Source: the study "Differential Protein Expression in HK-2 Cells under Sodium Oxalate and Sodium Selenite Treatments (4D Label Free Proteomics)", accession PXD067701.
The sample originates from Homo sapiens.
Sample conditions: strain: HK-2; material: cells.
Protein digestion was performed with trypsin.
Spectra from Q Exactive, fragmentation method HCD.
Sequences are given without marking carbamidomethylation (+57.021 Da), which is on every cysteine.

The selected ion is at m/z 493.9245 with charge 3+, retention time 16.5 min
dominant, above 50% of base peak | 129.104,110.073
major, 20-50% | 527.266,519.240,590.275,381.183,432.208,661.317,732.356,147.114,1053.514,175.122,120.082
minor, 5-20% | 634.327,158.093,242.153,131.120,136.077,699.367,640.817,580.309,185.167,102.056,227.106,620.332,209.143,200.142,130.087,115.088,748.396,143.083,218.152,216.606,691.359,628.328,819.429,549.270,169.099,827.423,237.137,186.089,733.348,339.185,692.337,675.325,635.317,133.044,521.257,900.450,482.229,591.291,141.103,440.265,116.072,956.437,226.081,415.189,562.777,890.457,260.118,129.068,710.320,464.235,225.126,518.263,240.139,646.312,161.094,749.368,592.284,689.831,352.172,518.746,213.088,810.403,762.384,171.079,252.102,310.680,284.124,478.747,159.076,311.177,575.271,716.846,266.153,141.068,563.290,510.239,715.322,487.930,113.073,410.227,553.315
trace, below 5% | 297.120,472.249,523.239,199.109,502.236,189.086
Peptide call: AKPPADPAAAASPCR
Match probability: 99%
PTMs: only the fixed ones
Chemical formula: C62H102N20O20S
Precursor error: +14.6 ppm
Explained intensity: 33%
Cleavages seen: 10 of 14
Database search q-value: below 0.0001
From protein: Egl nine homolog 1 (EGLN1, Q9GZT9)
Organism: Homo sapiens
Observed mass: 1478.752 Da
Order not fixed by the main ion series: A1-K2, P4-D6, P13-C14
Fragment ions:
133.044  immonium C(cam)
158.093  y1-NH3
175.122  y1
200.142  b2
216.606  y3^2
240.139  int. PAA
260.118  y4^2
266.153  int. PPA
311.177  int. PAAA
339.185  b7^2
381.183  int. PPAD
410.227  b9^2
432.208  y3
472.249  b11-H2O^2
519.240  y4
549.270  int. PPADPA
563.290  b6-NH3
580.309  b6
590.275  y5
592.284  y12^2
640.817  y13^2
661.317  y6
715.322  y7-NH3
732.356  y7
748.396  b8
819.429  b9
890.457  b10
900.450  y9